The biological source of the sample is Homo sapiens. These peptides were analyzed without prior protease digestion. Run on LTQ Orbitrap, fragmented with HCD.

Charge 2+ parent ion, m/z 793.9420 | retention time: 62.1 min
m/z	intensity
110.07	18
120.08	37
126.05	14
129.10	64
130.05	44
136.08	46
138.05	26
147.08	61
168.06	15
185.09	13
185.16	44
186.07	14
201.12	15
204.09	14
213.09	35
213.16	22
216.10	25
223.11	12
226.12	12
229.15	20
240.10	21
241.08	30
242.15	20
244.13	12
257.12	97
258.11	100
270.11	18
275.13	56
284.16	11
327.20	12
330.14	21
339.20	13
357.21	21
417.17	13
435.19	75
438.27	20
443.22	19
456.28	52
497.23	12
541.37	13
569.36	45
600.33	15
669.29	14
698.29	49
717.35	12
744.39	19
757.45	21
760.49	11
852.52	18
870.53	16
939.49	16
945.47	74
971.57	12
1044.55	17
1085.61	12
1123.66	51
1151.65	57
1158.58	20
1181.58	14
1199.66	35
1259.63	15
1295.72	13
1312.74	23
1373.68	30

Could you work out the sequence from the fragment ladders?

Converting the precursor at m/z 793.9420 (2+) to neutral mass gives 1585.869 Da.

y series read C-terminus first; origin at water plus a proton (19.018):
y1 147.08: +128.06 = Q
y2 275.13: +128.05 = Q
y ion 717.35: +442.22 = residues not identified by this step
Difference between MH+ and the last y ion: 869.53 = residues not identified by this step

b series read N-terminus first; origin at a proton (1.007):
b ion 357.21: +356.20 = residues not identified by this step
b ion 456.28: +99.07 = V
b ion 569.36: +113.08 = L/I
b ion 757.45: +188.09 = maybe S + T; order not shown
b ion 870.53: +113.08 = L/I
b ion 971.57: +101.04 = T
b ion 1085.61: +114.04 = N
b ion 1199.66: +114.05 = N
b ion 1312.74: +113.08 = L/I
End of the b ladder to MH+ - H2O: 256.13 = perhaps Q + Q

Result: <gap 356.20>VL<gap 188.09>LTNNLQQ, incomplete where a mass is shown. Read L as L or I.

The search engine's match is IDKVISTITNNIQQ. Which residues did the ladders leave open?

356.20: IDK, 356.206 by calculation
188.09: ST, 188.080 by calculation
Total: 1585.868 Da calculated, 1585.869 Da from the precursor.

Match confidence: 99%
Fragment assignments: 147.08 = y1, 275.13 = y2, 717.35 = y6, 357.21 = b3, 456.28 = b4, 569.36 = b5, 757.45 = b7, 870.53 = b8, 971.57 = b9, 1085.61 = b10, 1199.66 = b11, 600.33 = b11 2+, 1312.74 = b12, 130.05 = y1-NH3, 257.12 = y2-H2O, 258.11 = y2-NH3, 339.20 = b3-H2O, 438.27 = b4-H2O, 852.52 = b8-H2O, 1295.72 = b12-NH3, 201.12 = a2, 541.37 = a5, 330.14 = int TNN, 443.22 = int ITNN
Probable second peptide in the scan: IVNTNVPRASVPDGF (2+, m/z 793.42): 213.16 = b2, 223.11 = y2, 327.20 = b3, 435.19 = y4, 945.47 = y9, 1044.55 = y10, 1151.65 = b11, 1158.58 = y11, 1259.63 = y12, 1373.68 = y13